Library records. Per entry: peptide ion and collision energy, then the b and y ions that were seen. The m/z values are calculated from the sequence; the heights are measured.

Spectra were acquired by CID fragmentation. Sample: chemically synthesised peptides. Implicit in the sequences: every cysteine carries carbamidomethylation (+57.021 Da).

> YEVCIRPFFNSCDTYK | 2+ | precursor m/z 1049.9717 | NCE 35
293.11 1 b2
310.18 6 y2
392.18 4 b3
411.22 27 y3
526.25 5 y4
533.26 1 b8^2+
552.21 2 b4
606.80 1 b9^2+
639.78 1 y10^2+
663.82 4 b10^2+
665.30 4 b5
686.28 9 y5
707.33 5 b11^2+
717.83 2 y11^2+
773.31 16 y6
774.37 10 y12^2+
787.35 2 b12^2+
821.40 66 b6
844.86 6 b13^2+
854.38 20 y13^2+
887.36 16 y7
895.39 16 b14^2+
903.92 100 y14^2+
918.45 5 b7
968.44 26 y15^2+
976.92 35 b15^2+
1034.42 14 y8
1065.52 13 b8
1181.49 2 y9
1212.59 29 b9
1278.55 62 y10
1326.63 30 b10
1413.66 16 b11
1434.65 21 y11
1547.73 5 y12
1573.69 16 b12
1688.72 98 b13
1707.76 8 y13
1789.77 36 b14
1806.83 5 y14
1935.87 2 y15
1952.83 24 b15

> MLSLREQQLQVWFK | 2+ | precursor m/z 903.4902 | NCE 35
294.18 16 y2
332.16 1 b3
429.73 1 b7^2+
445.25 1 b4
480.26 49 y3
493.76 4 b8^2+
538.80 1 y8^2+
550.30 7 b9^2+
579.33 24 y4
601.35 10 b5
603.32 1 y9^2+
614.33 20 b10^2+
663.86 19 b11^2+
681.37 2 y10^2+
707.39 16 y5
730.39 10 b6
737.91 5 y11^2+
756.90 30 b12^2+
781.43 15 y12^2+
820.47 13 y6
830.44 30 b13^2+
837.97 5 y13^2+
858.45 19 b7
948.53 5 y7
986.51 22 b8
1076.59 5 y8
1099.59 33 b9
1205.63 8 y9
1227.65 52 b10
1326.72 100 b11
1361.73 1 y10
1474.82 1 y11
1512.80 50 b12
1561.85 2 y12
1659.87 13 b13

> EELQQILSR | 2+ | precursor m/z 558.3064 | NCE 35
175.12 6 y1
259.09 7 b2
262.15 85 y2
308.69 1 y5^2+
372.18 4 b3
372.72 12 y6^2+
375.24 100 y3
429.26 22 y7^2+
488.32 46 y4
493.79 2 y8^2+
500.24 4 b4
616.38 67 y5
628.29 3 b5
741.38 8 b6
744.44 21 y6
854.46 18 b7
857.52 16 y7
941.49 2 b8
986.56 1 y8

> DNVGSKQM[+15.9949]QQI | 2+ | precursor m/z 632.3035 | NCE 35
230.08 16 b2
260.16 4 y2
301.15 3 b6^2+
329.15 11 b3
365.18 1 b7^2+
386.17 5 b4
388.22 5 y3
396.21 1 y6^2+
438.70 1 b8^2+
439.72 1 y7^2+
468.23 2 y8^2+
473.20 5 b5
502.73 6 b9^2+
517.77 36 y9^2+
535.25 11 y4
566.76 100 b10^2+
574.79 4 y10^2+
601.29 7 b6
663.31 6 y5
729.35 6 b7
791.41 11 y6
876.39 13 b8
878.44 9 y7
935.46 40 y8
1004.45 20 b9
1034.53 2 y9
1132.51 1 b10

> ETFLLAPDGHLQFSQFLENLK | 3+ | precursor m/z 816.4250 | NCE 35
231.10 1 b2
252.14 1 y4^2+
260.20 1 y2
308.69 1 y5^2+
374.24 1 y3
378.17 2 b3
382.22 1 y6^2+
446.25 1 y7^2+
489.77 1 y8^2+
491.25 3 b4
503.28 1 y4
541.27 1 b10^2+
563.30 1 y9^2+
604.33 6 b5
616.37 2 y5
627.33 1 y10^2+
661.84 1 b12^2+
675.37 7 b6
735.37 2 b13^2+
752.40 2 y12^2+
763.43 4 y6
772.42 10 b7
778.89 2 b14^2+
780.91 4 y13^2+
838.43 1 y14^2+
842.92 1 b15^2+
886.95 96 y15^2+
887.45 96 b8
891.49 1 y7
916.45 1 b16^2+
922.47 100 y16^2+
944.47 1 b9
973.00 2 b17^2+
979.01 53 y17^2+
1035.55 14 y18^2+
1037.52 1 b18^2+
1081.53 1 b10
1094.54 1 b19^2+
1109.09 12 y19^2+
1125.59 2 y9
1151.08 2 b20^2+
1159.61 1 y20^2+
1194.62 1 b11
1253.65 1 y10
1322.67 1 b12
1366.74 1 y11
1469.74 1 b13
1503.80 1 y12
1556.77 1 b14
1675.84 1 y14

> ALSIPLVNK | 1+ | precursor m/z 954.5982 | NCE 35
272.16 1 b3
360.22 6 y3
385.24 1 b4
473.31 1 y4
482.30 1 b5
570.36 100 y5
595.38 1 b6
683.45 6 y6
694.45 2 b7
770.48 12 y7
808.49 1 b8
883.56 1 y8

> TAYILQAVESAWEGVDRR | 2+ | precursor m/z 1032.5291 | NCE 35
331.22 100 y2
336.16 23 b3
446.25 19 y3
449.24 23 b4
538.27 17 y9^2+
545.32 5 y4
562.32 10 b5
602.34 52 y5
687.84 12 y12^2+
690.38 17 b6
731.38 15 y6
761.42 71 b7
808.41 31 y14^2+
860.49 39 b8
864.96 28 y15^2+
917.46 15 y7
945.47 13 b17^2+
946.49 40 y16^2+
982.01 16 y17^2+
988.50 60 y8
989.53 74 b9
1075.53 67 y9
1076.56 39 b10
1147.60 16 b11
1204.57 13 y10
1303.64 10 y11
1333.68 12 b12
1374.68 8 y12
1462.72 25 b13
1502.73 8 y13
1519.74 7 b14
1615.82 5 y14
1618.81 11 b15
1733.84 14 b16
1889.94 22 b17
1891.97 5 y16

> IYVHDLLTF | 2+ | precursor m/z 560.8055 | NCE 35
166.09 20 y1
267.13 66 y2
277.15 7 b2
376.22 5 b3
380.22 6 y3
422.73 3 y7^2+
478.27 50 b8^2+
493.30 4 y4
504.26 11 y8^2+
513.28 4 b4
628.31 3 b5
741.39 31 b6
745.39 4 y6
844.46 16 y7
854.48 77 b7
955.52 100 b8
1007.52 3 y8

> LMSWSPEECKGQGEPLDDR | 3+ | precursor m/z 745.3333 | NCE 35
245.13 2 b2
290.15 3 y2
308.16 1 y5^2+
332.16 3 b3
401.19 1 y7^2+
405.17 1 y3
465.22 1 y8^2+
493.73 2 y9^2+
518.24 3 b4
518.26 3 y4
605.28 4 b5
615.31 13 y5
624.77 4 b10^2+
637.79 4 y11^2+
653.28 6 b11^2+
702.31 8 y12^2+
702.33 8 b6
717.31 12 b12^2+
744.35 1 y6
801.37 7 y7
810.35 8 b14^2+
815.36 53 y14^2+
858.87 47 b15^2+
858.88 47 y15^2+
915.41 3 b16^2+
929.43 42 y8
951.92 20 y16^2+
960.41 2 b8
972.93 9 b17^2+
986.45 9 y9
995.43 100 y17^2+
1114.55 1 y10
1120.44 1 b9
1248.54 1 b10
1274.58 1 y11
1305.56 1 b11
1403.62 1 y12
1433.62 1 b12
1490.64 1 b13
1619.68 1 b14

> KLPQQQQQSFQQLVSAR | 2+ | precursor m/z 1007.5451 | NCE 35
333.19 9 y3
339.24 1 b3
432.26 5 y4
467.30 1 b4
490.27 1 b8^2+
518.28 1 y9^2+
545.34 5 y5
582.31 1 y10^2+
595.36 1 b5
607.32 1 b10^2+
646.34 1 y11^2+
671.35 1 b11^2+
673.40 6 y6
710.37 1 y12^2+
723.41 1 b6
735.38 1 b12^2+
774.40 2 y13^2+
791.92 1 b13^2+
801.46 8 y7
838.43 1 y14^2+
841.45 1 b14^2+
851.47 2 b7
884.97 1 b15^2+
886.96 100 y15^2+
920.49 1 b16^2+
943.50 19 y16^2+
948.53 7 y8
979.53 2 b8
1035.56 14 y9
1066.56 1 b9
1163.62 10 y10
1213.63 2 b10
1291.68 9 y11
1341.69 3 b11
1419.73 8 y12
1469.75 1 b12
1547.79 5 y13
1582.83 2 b13
1675.85 1 y14
1681.90 3 b14
1768.93 1 b15
1772.90 2 y15
1839.97 1 b16
1885.99 1 y16

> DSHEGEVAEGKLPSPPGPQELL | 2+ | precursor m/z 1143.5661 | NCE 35
340.13 1 b3
469.17 4 b4
502.29 1 y4
526.19 2 b5
570.25 1 b11^2+
599.34 4 y5
638.37 1 y12^2+
655.23 10 b6
656.36 5 y6
675.32 1 b13^2+
731.40 1 y14^2+
753.41 9 y7
754.30 20 b7
767.36 1 b15^2+
816.45 1 y16^2+
825.34 14 b8
844.40 1 b17^2+
850.47 100 y8
892.93 1 b18^2+
909.49 1 y18^2+
937.50 9 y9
954.38 28 b9
956.96 4 b19^2+
974.01 1 y19^2+
1011.40 9 b10
1021.48 12 b20^2+
1034.55 49 y10
1042.54 19 y20^2+
1078.02 28 b21^2+
1086.05 28 y21^2+
1147.64 2 y11
1252.58 31 b12
1275.73 4 y12
1332.75 25 y13
1349.63 2 b13
1436.67 31 b14
1461.79 10 y14
1532.83 15 y15
1533.72 16 b15
1630.77 1 b16
1631.90 6 y16
1687.79 2 b17
1760.94 1 y17
1784.84 1 b18
1817.96 4 y18
1912.90 1 b19
1947.01 1 y19

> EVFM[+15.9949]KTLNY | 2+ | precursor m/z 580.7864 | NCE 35
182.08 25 y1
229.12 9 b2
296.12 39 y2
319.68 1 y5^2+
376.19 9 b3
376.69 9 b6^2+
393.20 2 y6^2+
409.21 7 y3
433.23 2 b7^2+
466.73 100 y7^2+
490.25 46 b8^2+
510.26 12 y4
516.27 3 y8^2+
523.22 8 b4
638.35 36 y5
651.32 3 b5
752.36 5 b6
785.39 17 y6
865.45 33 b7
932.45 29 y7
979.49 14 b8
1031.52 1 y8

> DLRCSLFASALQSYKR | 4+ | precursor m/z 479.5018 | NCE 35
152.11 1 y2^2+
156.10 2 y3^3+
175.12 7 y1
185.11 3 y4^3+
193.11 1 b3^2+
229.12 7 b2
233.64 1 y3^2+
265.49 1 y6^3+
277.16 1 y4^2+
289.17 2 y7^3+
303.21 4 y2
316.64 9 b5^2+
341.19 4 y5^2+
341.86 21 y9^3+
385.22 31 b3
428.58 13 y11^3+
433.25 51 y7^2+
457.59 5 y12^3+
466.28 7 y3
476.76 1 y8^2+
482.24 14 b8^2+
510.93 2 y13^3+
525.76 10 b9^2+
545.25 7 b4
553.31 14 y4
562.96 100 y14^3+
580.96 2 b15^3+
600.66 2 y15^3+
617.82 4 b11^2+
632.28 21 b5
642.36 12 y11^2+
681.37 13 y5
725.36 1 b13^2+
745.37 52 b6
765.89 1 y13^2+
794.45 4 y6
806.89 1 b14^2+
865.49 1 y7
870.94 1 b15^2+
892.43 5 b7
952.52 1 y8
963.47 1 b8
1050.50 1 b9